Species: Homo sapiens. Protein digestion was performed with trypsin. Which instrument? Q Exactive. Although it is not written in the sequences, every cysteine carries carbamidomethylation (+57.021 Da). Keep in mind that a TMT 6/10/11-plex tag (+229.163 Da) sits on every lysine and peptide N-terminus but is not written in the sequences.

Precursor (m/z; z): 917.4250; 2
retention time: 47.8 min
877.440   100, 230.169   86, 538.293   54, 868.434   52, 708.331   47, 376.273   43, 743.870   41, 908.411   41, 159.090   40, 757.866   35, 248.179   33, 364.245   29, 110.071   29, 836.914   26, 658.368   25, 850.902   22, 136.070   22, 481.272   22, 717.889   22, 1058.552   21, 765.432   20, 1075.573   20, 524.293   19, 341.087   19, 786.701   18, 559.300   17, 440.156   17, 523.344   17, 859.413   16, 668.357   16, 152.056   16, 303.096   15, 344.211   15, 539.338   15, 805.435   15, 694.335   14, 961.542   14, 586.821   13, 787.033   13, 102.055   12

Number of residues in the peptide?
Residues: 12.

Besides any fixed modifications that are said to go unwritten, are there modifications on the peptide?
Yes: phosphorylation on Y9.

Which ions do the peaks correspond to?
b1 +N	344.211
b3 +SQ	559.300
b4 +V	658.368
b5 +F	805.435
b6 +R	961.542
b6^2	481.272
b7 +N	1075.573
b7^2	538.293
b8^2 +P	586.821
b9^2 +Y[Phospho]	708.331
b10^2 +V	757.866
b11^2 +W	850.902
b7-NH3	1058.552
p-H3PO4^2	868.434
p-H2O^2	908.411
int PY[Phospho]	341.087
int PY[Phospho]V	440.156
imm(W)	159.090
intact tag	230.169

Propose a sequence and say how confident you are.
NSQVFRNPY[Phospho]VWD (0.99)

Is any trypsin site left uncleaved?
The peptide has 1, after R6.

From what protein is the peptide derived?
G-protein coupled receptor family C group 5 member C (GPRC5C, Q9NQ84), residues 430 to 441.

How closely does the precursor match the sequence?
Error -5.2 ppm vs. calculated m/z 917.4298.